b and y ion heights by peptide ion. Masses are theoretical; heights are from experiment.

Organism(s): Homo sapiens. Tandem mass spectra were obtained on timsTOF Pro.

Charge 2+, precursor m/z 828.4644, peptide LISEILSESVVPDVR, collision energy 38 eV
m/z 443.250 I 858 [b4]
m/z 486.267 I 1000 [y4]
m/z 556.334 I 748 [b5]
m/z 585.336 I 414 [y5]
m/z 669.418 I 818 [b6]
m/z 684.404 I 495 [y6]
m/z 771.436 I 646 [y7]
m/z 900.479 I 626 [y8]
m/z 972.525 I 495 [b9]
m/z 987.511 I 909 [y9]
m/z 1071.593 I 929 [b10]
m/z 1100.595 I 323 [y10]
m/z 1170.662 I 121 [b11]
m/z 1429.753 I 354 [y13]

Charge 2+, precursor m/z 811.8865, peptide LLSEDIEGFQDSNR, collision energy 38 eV
m/z 227.175 I 380 [b2]
m/z 314.207 I 306 [b3]
m/z 376.194 I 666 [y3]
m/z 443.250 I 141 [b4]
m/z 491.221 I 239 [y4]
m/z 558.277 I 190 [b5]
m/z 619.279 I 129 [y5]
m/z 671.361 I 224 [b6]
m/z 766.348 I 139 [y6]
m/z 800.404 I 152 [b7]
m/z 823.369 I 252 [y7]
m/z 857.425 I 146 [b8]
m/z 952.412 I 1000 [y8]
m/z 1004.494 I 170 [b9]
m/z 1065.496 I 316 [y9]
m/z 1132.552 I 293 [b10]
m/z 1180.523 I 252 [y10]
m/z 1309.566 I 57 [y11]
m/z 1396.598 I 440 [y12]
m/z 1509.682 I 82 [y13]

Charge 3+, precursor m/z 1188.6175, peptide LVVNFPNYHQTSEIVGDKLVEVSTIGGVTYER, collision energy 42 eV
m/z 568.273 I 944 [y4]
m/z 573.340 I 729 [b5]
m/z 667.341 I 738 [y5]
m/z 670.392 I 477 [b6]
m/z 724.362 I 664 [y6]
m/z 781.384 I 1000 [y7]
m/z 894.468 I 542 [y8]
m/z 947.499 I 486 [b8]
m/z 1082.548 I 365 [y10]
m/z 1082.578 I 448 [y20++]
m/z 1192.118 I 542 [b21++]

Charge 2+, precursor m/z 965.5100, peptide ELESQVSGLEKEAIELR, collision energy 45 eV
m/z 372.177 I 296 [b3]
m/z 730.409 I 194 [y6]
m/z 830.389 I 83 [b8]
m/z 858.504 I 1000 [y7]
m/z 943.473 I 750 [b9]
m/z 987.547 I 315 [y8]

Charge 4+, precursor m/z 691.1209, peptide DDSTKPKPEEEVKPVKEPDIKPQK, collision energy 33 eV
m/z 318.093 I 365 [b3]
m/z 372.224 I 322 [y3]
m/z 413.245 I 561 [y7++]
m/z 613.403 I 561 [y5]
m/z 728.430 I 244 [y6]
m/z 772.384 I 352 [b7]
m/z 825.483 I 1000 [y7]
m/z 840.428 I 265 [b15++]
m/z 968.997 I 187 [b17++]
m/z 1082.620 I 200 [y9]
m/z 1483.728 I 165 [b13]

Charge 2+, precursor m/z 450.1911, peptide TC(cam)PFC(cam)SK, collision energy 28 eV
m/z 262.086 I 388 [b2]
m/z 394.175 I 509 [y3]
m/z 506.207 I 202 [b4]
m/z 541.244 I 418 [y4]
m/z 638.297 I 1000 [y5]
m/z 798.327 I 202 [y6]

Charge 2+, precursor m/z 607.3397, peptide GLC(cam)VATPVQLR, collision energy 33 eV
m/z 416.262 I 345 [y3]
m/z 602.297 I 434 [b6]
m/z 612.383 I 363 [y5]
m/z 699.349 I 805 [b7]
m/z 713.430 I 920 [y6]
m/z 784.468 I 168 [y7]
m/z 883.536 I 566 [y8]
m/z 1043.567 I 1000 [y9]

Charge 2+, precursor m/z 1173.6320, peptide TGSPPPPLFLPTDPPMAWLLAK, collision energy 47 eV
m/z 331.234 I 235 [y3]
m/z 440.214 I 974 [b5]
m/z 747.404 I 756 [b8]
m/z 894.472 I 1000 [b9]
m/z 1007.556 I 513 [b10]
m/z 1026.580 I 244 [y9]

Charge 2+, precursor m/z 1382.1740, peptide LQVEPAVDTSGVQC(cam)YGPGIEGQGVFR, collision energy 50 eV
m/z 470.261 I 706 [b4]
m/z 478.277 I 158 [y4]
m/z 567.314 I 651 [b5]
m/z 663.357 I 767 [y6]
m/z 737.419 I 466 [b7]
m/z 792.400 I 575 [y7]
m/z 953.494 I 356 [b9]
m/z 962.505 I 301 [y9]
m/z 1040.526 I 521 [b10]
m/z 1196.616 I 452 [b12]
m/z 1324.674 I 164 [b13]
m/z 1439.674 I 1000 [y13]

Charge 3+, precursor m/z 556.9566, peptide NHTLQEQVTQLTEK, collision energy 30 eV
m/z 252.109 I 275 [b2]
m/z 353.157 I 480 [b3]
m/z 377.203 I 1000 [y3]
m/z 466.241 I 830 [b4]
m/z 490.287 I 335 [y4]
m/z 594.299 I 250 [b5]
m/z 602.314 I 215 [y10++]
m/z 618.346 I 260 [y5]
m/z 719.393 I 570 [y6]
m/z 723.342 I 540 [b6]
m/z 818.462 I 570 [y7]
m/z 851.401 I 490 [b7]
m/z 946.520 I 120 [y8]
m/z 1075.563 I 230 [y9]

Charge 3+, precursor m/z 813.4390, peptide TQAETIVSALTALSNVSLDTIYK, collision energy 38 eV
m/z 301.151 I 508 [b3]
m/z 310.176 I 589 [y2]
m/z 430.193 I 548 [b4]
m/z 531.241 I 815 [b5]
m/z 639.335 I 589 [y5]
m/z 644.325 I 548 [b6]
m/z 743.393 I 492 [b7]
m/z 752.419 I 653 [y6]
m/z 830.425 I 710 [b8]
m/z 839.451 I 871 [y7]
m/z 901.463 I 355 [b9]
m/z 938.519 I 323 [y8]
m/z 1052.562 I 411 [y9]
m/z 1139.594 I 1000 [y10]
m/z 1186.631 I 621 [b12]
m/z 1252.678 I 661 [y11]
m/z 1323.715 I 790 [y12]
m/z 1386.747 I 73 [b14]
m/z 1424.763 I 685 [y13]

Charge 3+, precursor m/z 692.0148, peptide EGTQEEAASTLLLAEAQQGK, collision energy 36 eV
m/z 332.193 I 269 [y3]
m/z 416.178 I 384 [b4]
m/z 460.251 I 235 [y4]
m/z 531.289 I 224 [y5]
m/z 545.220 I 175 [b5]
m/z 660.331 I 563 [y6]
m/z 674.263 I 414 [b6]
m/z 731.368 I 1000 [y7]
m/z 745.300 I 515 [b7]
m/z 816.337 I 258 [b8]
m/z 844.452 I 190 [y8]
m/z 903.369 I 317 [b9]
m/z 957.536 I 235 [y9]
m/z 1004.417 I 172 [b10]
m/z 1117.501 I 280 [b11]
m/z 1230.585 I 134 [b12]

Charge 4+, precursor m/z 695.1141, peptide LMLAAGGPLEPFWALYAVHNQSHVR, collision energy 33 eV
m/z 498.278 I 635 [y4]
m/z 524.276 I 802 [y9++]
m/z 614.333 I 762 [b7]
m/z 697.868 I 1000 [y12++]
m/z 711.386 I 206 [b8]
m/z 740.380 I 802 [y6]
m/z 790.908 I 611 [y13++]
m/z 864.442 I 897 [y14++]
m/z 877.439 I 492 [y7]
m/z 912.968 I 706 [y15++]
m/z 1047.544 I 540 [y9]

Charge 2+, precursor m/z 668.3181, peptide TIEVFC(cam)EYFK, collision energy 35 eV
m/z 344.182 I 618 [b3]
m/z 443.250 I 1000 [b4]
m/z 746.318 I 691 [y5]
m/z 893.386 I 816 [y6]
m/z 992.455 I 559 [y7]
m/z 1121.497 I 169 [y8]